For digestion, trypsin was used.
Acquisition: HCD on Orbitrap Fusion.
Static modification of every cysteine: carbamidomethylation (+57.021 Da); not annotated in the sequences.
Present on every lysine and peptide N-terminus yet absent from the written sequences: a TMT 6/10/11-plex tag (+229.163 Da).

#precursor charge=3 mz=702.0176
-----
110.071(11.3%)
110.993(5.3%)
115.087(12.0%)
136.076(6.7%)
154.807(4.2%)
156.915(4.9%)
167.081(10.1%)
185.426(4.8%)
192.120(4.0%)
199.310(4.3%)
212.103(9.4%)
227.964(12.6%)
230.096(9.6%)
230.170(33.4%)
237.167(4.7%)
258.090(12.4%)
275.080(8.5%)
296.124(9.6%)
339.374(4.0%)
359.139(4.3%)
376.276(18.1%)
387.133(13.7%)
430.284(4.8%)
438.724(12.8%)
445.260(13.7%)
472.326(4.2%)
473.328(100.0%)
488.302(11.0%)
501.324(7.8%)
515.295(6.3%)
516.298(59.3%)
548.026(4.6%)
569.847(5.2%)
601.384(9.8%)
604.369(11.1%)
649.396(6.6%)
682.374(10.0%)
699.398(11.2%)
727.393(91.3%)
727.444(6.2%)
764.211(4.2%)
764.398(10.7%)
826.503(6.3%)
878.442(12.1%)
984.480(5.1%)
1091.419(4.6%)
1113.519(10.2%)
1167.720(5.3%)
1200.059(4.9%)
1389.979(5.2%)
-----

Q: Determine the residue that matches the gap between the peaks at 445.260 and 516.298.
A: The spacing comes out at 71.038. That corresponds to alanine (A), residue mass 71.037.

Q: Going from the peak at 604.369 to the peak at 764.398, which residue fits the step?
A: The gap amounts to 160.029; the matching residue is cysteine (C) with carbamidomethylation at residue mass 160.031.

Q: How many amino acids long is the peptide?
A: Residues: 14.

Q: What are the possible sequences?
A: TNAPNPCELNCMPK
Certainty: almost certain, 99%

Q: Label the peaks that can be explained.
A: 473.33 is y2, 727.39 is b5, 516.30 is b3, 230.17 is whole tag, 376.28 is y1, 445.26 is b2, 387.13 is internal PCE, 258.09 is internal PC, 878.44 is y5, 699.40 is a5, 604.37 is y3, 488.30 is a3, 764.40 is y4, 1113.52 is b8, 230.10 is internal PC-CO, 212.10 is internal PN, 275.08 is internal NC, 984.48 is b7, 237.17 is y2++

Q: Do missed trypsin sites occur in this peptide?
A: No missed sites.

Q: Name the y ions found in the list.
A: y1, y2, y3, y4 and y5.